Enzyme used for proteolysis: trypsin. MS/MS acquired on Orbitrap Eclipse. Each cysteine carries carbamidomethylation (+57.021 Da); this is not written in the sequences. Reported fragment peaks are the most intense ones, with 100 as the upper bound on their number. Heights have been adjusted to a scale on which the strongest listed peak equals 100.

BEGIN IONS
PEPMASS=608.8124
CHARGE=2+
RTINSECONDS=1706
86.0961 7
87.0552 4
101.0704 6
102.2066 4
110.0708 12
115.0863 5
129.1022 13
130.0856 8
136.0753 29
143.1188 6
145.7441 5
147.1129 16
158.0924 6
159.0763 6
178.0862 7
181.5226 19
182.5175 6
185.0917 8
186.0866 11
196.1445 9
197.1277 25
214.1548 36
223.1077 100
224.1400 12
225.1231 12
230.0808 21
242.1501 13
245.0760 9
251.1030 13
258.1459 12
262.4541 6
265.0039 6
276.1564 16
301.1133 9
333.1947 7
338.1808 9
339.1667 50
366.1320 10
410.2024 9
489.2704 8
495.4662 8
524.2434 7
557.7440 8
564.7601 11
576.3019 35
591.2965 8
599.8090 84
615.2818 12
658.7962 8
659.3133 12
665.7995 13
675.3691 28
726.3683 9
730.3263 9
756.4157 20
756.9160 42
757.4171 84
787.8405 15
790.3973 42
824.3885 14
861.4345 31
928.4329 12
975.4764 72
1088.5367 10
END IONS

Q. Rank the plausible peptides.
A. QLNADVSNVEK - secure

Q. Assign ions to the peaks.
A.
parent-H2O++ 599.8090
y9+ 975.4764
b3-NH3+ 339.1667
y7+ 790.3973
a2+ 214.1548
y5+ 576.3019
y8+ 861.4345
y6+ 675.3691
y2+ 276.1564
y1+ 147.1129
b8-H2O+ 824.3885
y1-H2O+ 129.1022
b2+ 242.1501
b2-H2O+ 224.1400
b2-NH3+ 225.1231
y2-H2O+ 258.1459
int(NA) 186.0866
b4-NH3+ 410.2024
int(NAD) 301.1133
y4+ 489.2704
y1-NH3+ 130.0856
immonium L/I 86.0961
b5-H2O+ 524.2434
a1+ 101.0704
int(NA-CO) 158.0924
immonium N 87.0552